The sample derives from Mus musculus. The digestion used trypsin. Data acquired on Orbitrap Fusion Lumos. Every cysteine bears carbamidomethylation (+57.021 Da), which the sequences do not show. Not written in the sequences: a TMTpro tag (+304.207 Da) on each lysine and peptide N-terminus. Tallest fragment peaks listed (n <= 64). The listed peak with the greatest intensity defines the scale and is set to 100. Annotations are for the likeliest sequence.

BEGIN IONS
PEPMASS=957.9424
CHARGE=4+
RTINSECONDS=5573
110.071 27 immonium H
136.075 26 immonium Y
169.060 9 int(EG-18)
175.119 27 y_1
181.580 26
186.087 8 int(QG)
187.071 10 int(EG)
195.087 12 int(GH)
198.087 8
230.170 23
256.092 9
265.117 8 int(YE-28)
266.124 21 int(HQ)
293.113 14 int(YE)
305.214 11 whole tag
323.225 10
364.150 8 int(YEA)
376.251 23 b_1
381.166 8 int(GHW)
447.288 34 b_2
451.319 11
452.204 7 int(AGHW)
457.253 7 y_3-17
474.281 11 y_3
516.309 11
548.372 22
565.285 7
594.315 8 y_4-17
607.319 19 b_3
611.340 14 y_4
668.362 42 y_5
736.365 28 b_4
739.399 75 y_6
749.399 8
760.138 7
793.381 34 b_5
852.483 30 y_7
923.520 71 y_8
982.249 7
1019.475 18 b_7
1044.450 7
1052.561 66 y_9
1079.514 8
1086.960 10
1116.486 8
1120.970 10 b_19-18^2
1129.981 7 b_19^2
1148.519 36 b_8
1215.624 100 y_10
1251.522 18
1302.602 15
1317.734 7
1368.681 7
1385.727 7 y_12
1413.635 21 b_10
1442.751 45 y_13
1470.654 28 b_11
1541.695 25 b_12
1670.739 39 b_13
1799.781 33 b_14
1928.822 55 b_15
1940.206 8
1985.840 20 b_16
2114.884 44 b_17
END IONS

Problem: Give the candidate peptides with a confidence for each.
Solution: {"AACEGPEEHQGAEEEGEGSQGGLYEAIAGHWIR": "firm"}

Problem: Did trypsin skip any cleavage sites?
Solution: Zero.

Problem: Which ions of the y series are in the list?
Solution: y1, y3, y4, y5, y6, y7, y8, y9, y10, y12 and y13.